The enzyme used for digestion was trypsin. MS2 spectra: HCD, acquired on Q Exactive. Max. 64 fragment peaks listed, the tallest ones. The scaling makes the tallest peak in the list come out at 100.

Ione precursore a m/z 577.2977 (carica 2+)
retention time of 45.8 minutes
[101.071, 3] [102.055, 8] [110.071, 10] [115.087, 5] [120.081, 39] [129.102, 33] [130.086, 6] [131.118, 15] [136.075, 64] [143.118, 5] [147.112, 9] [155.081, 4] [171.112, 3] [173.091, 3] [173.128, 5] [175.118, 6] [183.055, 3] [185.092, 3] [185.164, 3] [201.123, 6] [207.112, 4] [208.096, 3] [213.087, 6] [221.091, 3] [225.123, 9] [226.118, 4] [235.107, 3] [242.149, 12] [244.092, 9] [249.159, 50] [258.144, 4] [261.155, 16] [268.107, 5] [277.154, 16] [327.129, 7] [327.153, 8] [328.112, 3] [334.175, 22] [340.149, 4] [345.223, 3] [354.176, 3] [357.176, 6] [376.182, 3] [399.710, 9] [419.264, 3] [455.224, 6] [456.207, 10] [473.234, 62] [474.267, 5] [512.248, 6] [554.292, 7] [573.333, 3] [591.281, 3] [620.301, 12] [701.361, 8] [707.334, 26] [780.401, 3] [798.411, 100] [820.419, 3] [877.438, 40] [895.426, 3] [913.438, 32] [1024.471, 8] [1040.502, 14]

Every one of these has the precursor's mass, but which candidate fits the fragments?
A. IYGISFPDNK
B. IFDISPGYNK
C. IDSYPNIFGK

Answer: A

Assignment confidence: confident, 99%
Explained peaks: 147.112 y1, 261.155 y2, 376.182 y3, 473.234 y4, 620.301 y5, 707.334 y6, 820.419 y7, 877.438 y8, 1040.502 y9, 277.154 b2, 334.175 b3, 129.102 y1-H2O, 130.086 y1-NH3, 455.224 y4-H2O, 456.207 y4-NH3, 249.159 a2, 143.118 GI-CO internal, 171.112 GI internal, 173.128 IS-CO internal, 185.092 PD-CO internal, 201.123 IS internal, 207.112 SF-CO internal, 213.087 PD internal, 221.091 YG internal, 235.107 SF internal, 258.144 GIS internal, 327.129 PDN internal, 120.081 F immonium, 136.075 Y immonium